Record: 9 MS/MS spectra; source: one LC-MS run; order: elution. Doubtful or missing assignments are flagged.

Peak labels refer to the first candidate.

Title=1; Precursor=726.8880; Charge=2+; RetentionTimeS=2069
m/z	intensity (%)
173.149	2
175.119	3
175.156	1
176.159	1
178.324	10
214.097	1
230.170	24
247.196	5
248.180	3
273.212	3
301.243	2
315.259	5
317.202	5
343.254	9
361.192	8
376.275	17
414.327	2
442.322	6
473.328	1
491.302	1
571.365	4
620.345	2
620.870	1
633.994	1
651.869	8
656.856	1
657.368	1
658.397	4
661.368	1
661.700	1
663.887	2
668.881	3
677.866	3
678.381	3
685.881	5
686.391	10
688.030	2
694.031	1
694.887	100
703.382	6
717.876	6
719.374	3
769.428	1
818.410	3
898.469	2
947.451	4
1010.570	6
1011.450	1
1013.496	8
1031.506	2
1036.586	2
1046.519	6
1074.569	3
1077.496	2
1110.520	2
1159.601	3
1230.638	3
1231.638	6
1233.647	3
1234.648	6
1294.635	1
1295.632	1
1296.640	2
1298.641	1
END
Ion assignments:
y1 +K[+229.1629] 376.275
y2 +N[+0.9840] 491.302
y3 +E 620.345
y6 +EDM[+15.9949] 1011.450
y7 +V 1110.520
b1 +[+229.1629]-L 343.254
b2 +V 442.322
b3 +E 571.365
b4 +D 686.391
b7 +M[+15.9949]EN[+0.9840] 1077.496
y4-CH4SO 703.382
y5-CH4SO 818.410
y6-CH4SO 947.451
y7-CH4SO 1046.519
b5-CH4SO 769.428
b6-CH4SO 898.469
b7-CH4SO 1013.496
a1 315.259
a2 414.327
a4 658.397
parent-CH4SO 2+ 694.887
parent-H2O 2+ 717.876
whole tag 230.170
Best candidate: [+229.1629]-LVEDM[+15.9949]EN[+0.9840]K[+229.1629], almost certain, 99%
Modified residues: a TMT 6/10/11-plex tag on the N-terminus, oxidation on M5, deamidation on N7 and a TMT 6/10/11-plex tag on K8
Molecular formula: C56[13C]8H107N11[15N]2O22S
Precursor mass error: +2.1 ppm

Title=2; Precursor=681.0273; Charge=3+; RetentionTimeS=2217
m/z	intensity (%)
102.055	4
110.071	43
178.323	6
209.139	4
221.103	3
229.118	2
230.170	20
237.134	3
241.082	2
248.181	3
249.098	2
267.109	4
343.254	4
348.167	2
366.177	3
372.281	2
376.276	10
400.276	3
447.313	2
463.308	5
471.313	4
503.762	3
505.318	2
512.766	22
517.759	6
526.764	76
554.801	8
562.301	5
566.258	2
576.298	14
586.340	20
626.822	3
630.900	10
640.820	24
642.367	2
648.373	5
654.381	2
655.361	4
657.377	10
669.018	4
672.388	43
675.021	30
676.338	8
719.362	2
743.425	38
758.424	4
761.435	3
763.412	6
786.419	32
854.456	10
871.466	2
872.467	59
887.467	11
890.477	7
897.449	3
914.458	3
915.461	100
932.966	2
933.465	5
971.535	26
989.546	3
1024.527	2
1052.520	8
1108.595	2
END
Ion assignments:
y1 +K[+229.1629] 376.276
y2 +E 505.318
y5 +AQG 761.435
y6 +E 890.477
y7 +V 989.546
b7 1052.520
y4-H2O 672.388
y5-H2O 743.425
y6-H2O 872.467
y7-H2O 971.535
a7 1024.527
parent-H3PO4 3+ 648.373
parent-H2O 3+ 675.021
E immonium 102.055
whole tag 230.170
Best candidate: [+229.1629]-VSVLT[+79.9663]DQVEAQGEK[+229.1629], less likely, 25%

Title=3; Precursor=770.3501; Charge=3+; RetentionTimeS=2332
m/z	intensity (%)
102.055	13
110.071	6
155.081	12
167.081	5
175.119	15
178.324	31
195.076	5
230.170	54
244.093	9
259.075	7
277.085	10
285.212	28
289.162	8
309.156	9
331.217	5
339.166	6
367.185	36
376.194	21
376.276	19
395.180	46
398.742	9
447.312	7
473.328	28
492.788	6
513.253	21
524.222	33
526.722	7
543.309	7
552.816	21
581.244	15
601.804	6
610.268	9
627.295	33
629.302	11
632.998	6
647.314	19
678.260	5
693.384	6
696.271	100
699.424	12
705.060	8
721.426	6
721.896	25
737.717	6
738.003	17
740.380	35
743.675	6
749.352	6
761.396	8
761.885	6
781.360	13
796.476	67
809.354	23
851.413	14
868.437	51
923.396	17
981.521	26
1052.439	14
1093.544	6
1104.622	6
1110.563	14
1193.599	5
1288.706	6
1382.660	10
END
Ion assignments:
y1 +R 175.119
y2 +N 289.162
y3 +S 376.194
y4 +H 513.253
y5 +N 627.295
y6 +L 740.380
y7 +Q 868.437
y8 +I 981.521
y9 +E 1110.563
y10 2+ +M[+15.9949] 629.302
y5-NH3 610.268
y7-NH3 851.413
y9-NH3 1093.544
y10-CH4SO 1193.599
E immonium 102.055
H immonium 110.071
whole tag 230.170
Best candidate: [+229.1629]-MEGDFNEM[+15.9949]EIQLNHSNR, more likely than not, 75%

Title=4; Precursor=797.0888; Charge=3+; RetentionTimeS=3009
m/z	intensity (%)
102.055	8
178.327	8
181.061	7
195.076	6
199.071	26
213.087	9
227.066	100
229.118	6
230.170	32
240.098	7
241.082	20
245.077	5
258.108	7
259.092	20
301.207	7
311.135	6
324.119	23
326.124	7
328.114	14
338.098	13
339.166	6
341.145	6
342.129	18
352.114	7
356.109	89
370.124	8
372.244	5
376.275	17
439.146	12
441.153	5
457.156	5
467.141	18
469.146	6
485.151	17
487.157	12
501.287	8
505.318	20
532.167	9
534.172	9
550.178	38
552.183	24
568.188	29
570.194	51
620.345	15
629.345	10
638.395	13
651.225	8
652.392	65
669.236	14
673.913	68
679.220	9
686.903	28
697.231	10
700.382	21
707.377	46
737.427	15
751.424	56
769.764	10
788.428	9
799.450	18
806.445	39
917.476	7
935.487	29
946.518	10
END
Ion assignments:
y1 +K[+229.1629] 376.275
y2 +E 505.318
y3 +D 620.345
y4 +S 707.377
y5 +V 806.445
y6 +E 935.487
b1 +[+229.1629]-A 301.207
b2 +A 372.244
b3 +E 501.287
b4 +Q 629.345
b5 +A 700.382
b6 +V 799.450
b7 +F 946.518
b8 2+ +K[+229.1629] 652.392
y5-H2O 788.428
y6-H2O 917.476
E immonium 102.055
whole tag 230.170
Best candidate: [+229.1629]-AAEQAVFK[+229.1629]C[+45.9877]EVSDEK[+229.1629] via the M+2 peak, almost certain, 99%
Modified residues: a TMT 6/10/11-plex tag on the N-terminus, a TMT 6/10/11-plex tag on K8, methylthio (MMTS) blocking on C9 and a TMT 6/10/11-plex tag on K15
Molecular formula: C95[13C]12H174N21[15N]3O32S2

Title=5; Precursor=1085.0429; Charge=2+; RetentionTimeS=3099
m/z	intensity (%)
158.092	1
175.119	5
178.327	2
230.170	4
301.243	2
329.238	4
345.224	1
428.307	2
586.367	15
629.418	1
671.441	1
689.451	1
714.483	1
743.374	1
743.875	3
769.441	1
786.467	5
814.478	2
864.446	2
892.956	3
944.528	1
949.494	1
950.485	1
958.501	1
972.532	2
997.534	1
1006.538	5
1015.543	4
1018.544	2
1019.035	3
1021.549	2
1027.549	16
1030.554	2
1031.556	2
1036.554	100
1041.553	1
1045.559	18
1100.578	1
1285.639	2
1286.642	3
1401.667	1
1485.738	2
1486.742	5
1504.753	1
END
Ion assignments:
y1 +R 175.119
y3 +GI 345.224
y5 +LQ 586.367
y7 +LD 814.478
y9 +SE 1030.554
b1 +[+229.1629]-V 329.238
b2 +V 428.307
y1-NH3 158.092
y12-H2O 1285.639
b8-H3PO4 1041.553
b12-H3PO4 1485.738
b12-H3PO4 2+ 743.374
a1 301.243
whole tag 230.170
y9 isotope 1031.556
Best candidate: [+229.1629]-VVS[+79.9663]RN[+0.9840]GESSELDLQGIR, highly likely, 85%
Modified residues: a TMT 6/10/11-plex tag on the N-terminus, phosphorylation on S3 and deamidation on N5
Molecular formula: C84[13C]4H151N25[15N]O35P
Precursor mass error: +1.6 ppm

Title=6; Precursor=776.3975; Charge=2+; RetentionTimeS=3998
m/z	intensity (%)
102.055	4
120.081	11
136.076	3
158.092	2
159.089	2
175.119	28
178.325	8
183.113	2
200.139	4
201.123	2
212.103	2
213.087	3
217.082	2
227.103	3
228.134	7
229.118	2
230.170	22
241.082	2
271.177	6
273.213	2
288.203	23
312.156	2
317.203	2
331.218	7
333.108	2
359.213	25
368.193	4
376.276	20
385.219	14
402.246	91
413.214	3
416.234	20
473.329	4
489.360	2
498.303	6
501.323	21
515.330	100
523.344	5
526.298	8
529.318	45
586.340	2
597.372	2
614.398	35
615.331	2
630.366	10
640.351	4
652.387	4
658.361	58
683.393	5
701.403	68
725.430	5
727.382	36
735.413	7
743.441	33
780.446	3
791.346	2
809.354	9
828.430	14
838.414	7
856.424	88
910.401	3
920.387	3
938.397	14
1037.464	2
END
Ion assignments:
y1 +R 175.119
y2 +L 288.203
y3 +N 402.246
y4 +I 515.330
y5 +V 614.398
y6 +E 743.441
b1 +[+229.1629]-E 359.213
b2 +G 416.234
b3 +I 529.318
b4 +E 658.361
b5 +C[+47.9847] 809.354
b6 +E 938.397
b7 +V 1037.464
y1-NH3 158.092
y2-NH3 271.177
y3-NH3 385.219
y4-NH3 498.303
y5-NH3 597.372
y6-H2O 725.430
b4-H2O 640.351
b5-H2O 791.346
b6-H2O 920.387
a1 331.218
a3 501.323
a4 630.366
a6 910.401
internal-IN-CO 200.139
internal-EV-CO 201.123
internal-IN 228.134
internal-EV 229.118
E immonium 102.055
whole tag 230.170
Best candidate: [+229.1629]-EGIEC[+47.9847]EVINLR, highly likely, 90%
Modified residues: a TMT 6/10/11-plex tag on the N-terminus and trioxidation on C5
Molecular formula: C61[13C]4H111N16[15N]O24S
Precursor mass error: -0.6 ppm

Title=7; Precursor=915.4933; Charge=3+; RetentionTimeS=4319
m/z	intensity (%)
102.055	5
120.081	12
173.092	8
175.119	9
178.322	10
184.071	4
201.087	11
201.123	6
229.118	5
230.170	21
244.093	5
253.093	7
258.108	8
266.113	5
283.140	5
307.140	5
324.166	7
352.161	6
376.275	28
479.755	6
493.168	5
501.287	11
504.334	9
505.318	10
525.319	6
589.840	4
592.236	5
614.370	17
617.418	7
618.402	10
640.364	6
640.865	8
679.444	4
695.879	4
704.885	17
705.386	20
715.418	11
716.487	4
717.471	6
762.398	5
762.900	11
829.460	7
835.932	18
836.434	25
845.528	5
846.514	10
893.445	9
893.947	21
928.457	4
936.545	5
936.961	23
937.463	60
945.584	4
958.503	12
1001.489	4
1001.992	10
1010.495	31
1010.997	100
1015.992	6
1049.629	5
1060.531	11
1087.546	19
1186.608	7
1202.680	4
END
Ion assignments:
y1 +K[+229.1629] 376.275
y2 +Q[+0.9840] 505.318
y3 +L 618.402
y4 +V 717.471
y5 +E 846.514
y6 +V 945.584
y8 +EQ 1202.680
b3 +[+229.1629]-EAA 501.287
b4 +L 614.370
b5 +T 715.418
b6 +N 829.460
b7 +E 958.503
b8 +E 1087.546
b9 +V 1186.608
internal-GAD 244.093
E immonium 102.055
whole tag 230.170
Best candidate: [+229.1629]-EAALTNEEVGADLEQVEVLQ[+0.9840]K[+229.1629], highly likely, 85%; alternatively [+229.1629]-EAALTNEEVGADLEQ[+0.9840]VEVLQK[+229.1629], less likely, 5%
Modified residues: a TMT 6/10/11-plex tag on the N-terminus, deamidation on Q20 and a TMT 6/10/11-plex tag on K21
Molecular formula: C113[13C]8H200N26[15N]2O43
Precursor mass error: +1.7 ppm

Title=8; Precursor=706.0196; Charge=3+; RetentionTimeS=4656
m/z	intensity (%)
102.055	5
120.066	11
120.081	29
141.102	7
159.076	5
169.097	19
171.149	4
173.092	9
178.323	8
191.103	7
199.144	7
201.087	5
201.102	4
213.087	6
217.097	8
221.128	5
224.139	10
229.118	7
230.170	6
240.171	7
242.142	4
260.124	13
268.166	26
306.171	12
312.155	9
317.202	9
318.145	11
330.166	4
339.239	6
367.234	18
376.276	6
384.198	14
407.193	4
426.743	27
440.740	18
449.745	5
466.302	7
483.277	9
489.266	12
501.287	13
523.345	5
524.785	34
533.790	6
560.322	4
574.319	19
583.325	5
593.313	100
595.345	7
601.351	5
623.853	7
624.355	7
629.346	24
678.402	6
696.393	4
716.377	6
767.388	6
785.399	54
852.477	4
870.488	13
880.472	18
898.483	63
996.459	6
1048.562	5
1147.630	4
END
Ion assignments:
y1 +T 120.066
y2 +A 191.103
b1 +[+229.1629]-S 317.202
b3 +PS 501.287
b4 +Q 629.346
b5 +S 716.377
b7 +S[+79.9663]L 996.459
y1-H2O 102.055
y2-H2O 173.092
y3-H2O 260.124
y4-H2O 407.193
b3-H2O 483.277
b6-H3PO4 785.399
b7-H3PO4 898.483
a4 601.351
internal-PAV 268.166
internal-VET-H2O 312.155
internal-VET 330.166
internal-PAVV 367.234
internal-PAVVV 466.302
internal-PAVVVE 595.345
F immonium 120.081
whole tag 230.170
Best candidate: [+229.1629]-SPSQSS[+79.9663]LPAVVVETFSAT, highly likely, 85%
Modified residues: a TMT 6/10/11-plex tag on the N-terminus and phosphorylation on S6
Molecular formula: C87[13C]4H148N20[15N]O34P
Precursor mass error: +1.4 ppm

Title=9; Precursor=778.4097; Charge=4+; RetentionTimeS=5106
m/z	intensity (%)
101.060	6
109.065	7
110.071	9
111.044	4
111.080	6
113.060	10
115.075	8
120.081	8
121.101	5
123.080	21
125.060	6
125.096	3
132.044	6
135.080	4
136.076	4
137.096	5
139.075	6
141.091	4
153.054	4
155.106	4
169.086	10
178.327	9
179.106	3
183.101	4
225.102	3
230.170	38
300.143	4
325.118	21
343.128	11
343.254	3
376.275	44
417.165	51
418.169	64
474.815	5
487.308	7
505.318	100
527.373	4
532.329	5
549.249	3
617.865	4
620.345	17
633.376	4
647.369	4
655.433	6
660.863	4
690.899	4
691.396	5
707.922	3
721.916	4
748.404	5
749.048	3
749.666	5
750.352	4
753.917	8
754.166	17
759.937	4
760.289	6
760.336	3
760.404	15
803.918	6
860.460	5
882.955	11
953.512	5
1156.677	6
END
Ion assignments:
y1 +K[+229.1629] 376.275
y4 2+ +NTK[+229.1629] 474.815
y5 2+ +D 532.329
b1 +[+229.1629]-I 343.254
b3 +LA 527.373
b4 +Q 655.433
b9 1156.677
b10 2+ +H 647.369
y10-H3PO4 2+ 803.918
y11-H3PO4 2+ 860.460
parent-H3PO4 4+ 753.917
H immonium 110.071
whole tag 230.170
parent-H3PO4 4+ isotope 754.166
Best candidate: [+229.1629]-ILAQITGTEHLT[+79.9663]ESEN[+0.9840]DNTK[+229.1629]K[+229.1629], more likely than not, 75%

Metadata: Source species: Mus musculus. Recorded for this sample: strain: C57BL/6J; material: quadriceps muscle; extract: TiO2 phosphopeptide enrichment (acetyl-lysine flow-through); sex: male; mixed groups: young, aged, aged + Corylin, pooled reference. The digest was prepared with trypsin. Run on Orbitrap Fusion Lumos.